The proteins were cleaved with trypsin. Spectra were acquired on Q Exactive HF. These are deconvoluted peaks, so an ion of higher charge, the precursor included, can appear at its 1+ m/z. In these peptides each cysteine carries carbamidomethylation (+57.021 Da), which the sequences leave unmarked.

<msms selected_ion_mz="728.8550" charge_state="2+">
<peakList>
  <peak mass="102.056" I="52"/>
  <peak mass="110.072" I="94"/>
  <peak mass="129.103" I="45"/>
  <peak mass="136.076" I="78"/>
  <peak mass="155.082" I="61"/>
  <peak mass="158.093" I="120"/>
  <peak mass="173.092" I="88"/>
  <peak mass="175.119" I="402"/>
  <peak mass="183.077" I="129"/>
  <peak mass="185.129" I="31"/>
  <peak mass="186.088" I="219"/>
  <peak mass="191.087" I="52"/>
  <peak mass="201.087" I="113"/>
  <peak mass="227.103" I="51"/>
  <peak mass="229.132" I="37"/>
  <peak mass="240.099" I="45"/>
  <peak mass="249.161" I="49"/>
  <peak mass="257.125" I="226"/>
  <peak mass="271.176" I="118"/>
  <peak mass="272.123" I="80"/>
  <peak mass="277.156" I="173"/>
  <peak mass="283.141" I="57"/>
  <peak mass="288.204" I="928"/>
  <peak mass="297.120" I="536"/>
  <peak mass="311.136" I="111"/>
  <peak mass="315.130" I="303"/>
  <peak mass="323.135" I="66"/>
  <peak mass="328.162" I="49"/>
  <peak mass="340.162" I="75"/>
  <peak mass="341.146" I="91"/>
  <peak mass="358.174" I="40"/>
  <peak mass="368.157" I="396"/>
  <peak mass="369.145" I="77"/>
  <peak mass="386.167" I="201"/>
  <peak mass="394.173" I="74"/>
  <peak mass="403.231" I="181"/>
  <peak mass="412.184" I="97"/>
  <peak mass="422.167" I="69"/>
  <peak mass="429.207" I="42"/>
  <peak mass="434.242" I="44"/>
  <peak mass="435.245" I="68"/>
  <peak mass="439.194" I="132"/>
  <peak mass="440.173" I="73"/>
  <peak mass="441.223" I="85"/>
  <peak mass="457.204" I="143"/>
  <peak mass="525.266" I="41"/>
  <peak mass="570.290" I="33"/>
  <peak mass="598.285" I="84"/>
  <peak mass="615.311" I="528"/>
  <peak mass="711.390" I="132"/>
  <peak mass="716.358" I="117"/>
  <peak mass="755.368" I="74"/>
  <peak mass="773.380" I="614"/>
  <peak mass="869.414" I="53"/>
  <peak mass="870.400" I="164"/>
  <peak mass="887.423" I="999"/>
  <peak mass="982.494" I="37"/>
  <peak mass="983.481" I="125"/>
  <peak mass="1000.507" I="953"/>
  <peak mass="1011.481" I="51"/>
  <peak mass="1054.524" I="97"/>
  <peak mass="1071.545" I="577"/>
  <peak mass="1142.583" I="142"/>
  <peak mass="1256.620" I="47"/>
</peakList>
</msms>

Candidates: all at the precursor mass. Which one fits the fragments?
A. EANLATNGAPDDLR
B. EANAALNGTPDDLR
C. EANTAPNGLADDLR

Answer: B

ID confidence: very strong
Peak identities:
102.056  a1+
158.093  y1-NH3+
173.092  a2+
175.119  y1+
183.077  b2-H2O+
185.129  int(AL)
186.088  int(AN)
201.087  b2+
257.125  int(ANA)
271.176  y2-NH3+
288.204  y2+
297.120  b3-H2O+
315.130  b3+
328.162  int(ANAA)
358.174  a4+
368.157  b4-H2O+
369.145  b4-NH3+
386.167  b4+
403.231  y3+
429.207  a5+
439.194  b5-H2O+
457.204  b5+
570.290  b6+
598.285  y5-NH3+
615.311  y5+
716.358  y6+
755.368  y7-H2O+
773.380  y7+
869.414  y8-H2O+
870.400  y8-NH3+
887.423  y8+
982.494  y9-H2O+
983.481  y9-NH3+
1000.507  y9+
1054.524  y10-NH3+
1071.545  y10+
1142.583  y11+
1256.620  y12+